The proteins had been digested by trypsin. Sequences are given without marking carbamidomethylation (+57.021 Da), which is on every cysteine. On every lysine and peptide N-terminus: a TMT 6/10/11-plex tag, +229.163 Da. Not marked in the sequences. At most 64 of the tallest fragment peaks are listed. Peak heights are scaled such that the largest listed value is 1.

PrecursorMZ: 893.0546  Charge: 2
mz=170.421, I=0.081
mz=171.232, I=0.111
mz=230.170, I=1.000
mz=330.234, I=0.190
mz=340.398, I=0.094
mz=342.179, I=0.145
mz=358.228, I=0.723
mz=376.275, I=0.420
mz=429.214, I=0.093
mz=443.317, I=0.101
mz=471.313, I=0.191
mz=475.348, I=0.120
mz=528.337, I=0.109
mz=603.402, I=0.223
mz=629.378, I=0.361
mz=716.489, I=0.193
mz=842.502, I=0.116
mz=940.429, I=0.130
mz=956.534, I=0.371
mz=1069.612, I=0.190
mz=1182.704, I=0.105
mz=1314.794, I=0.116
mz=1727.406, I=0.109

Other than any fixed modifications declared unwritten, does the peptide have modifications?
No reportable modification.

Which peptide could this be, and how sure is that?
QLGTVNNIIQVK - secure

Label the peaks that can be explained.
376.28 y1+, 475.35 y2+, 603.40 y3+, 716.49 y4+, 1314.79 y10+, 358.23 b1+, 471.31 b2+, 528.34 b3+, 629.38 b4+, 842.50 b6+, 956.53 b7+, 1069.61 b8+, 1182.70 b9+, 330.23 a1+, 443.32 a2+, 342.18 int. NNI, 230.17 whole tag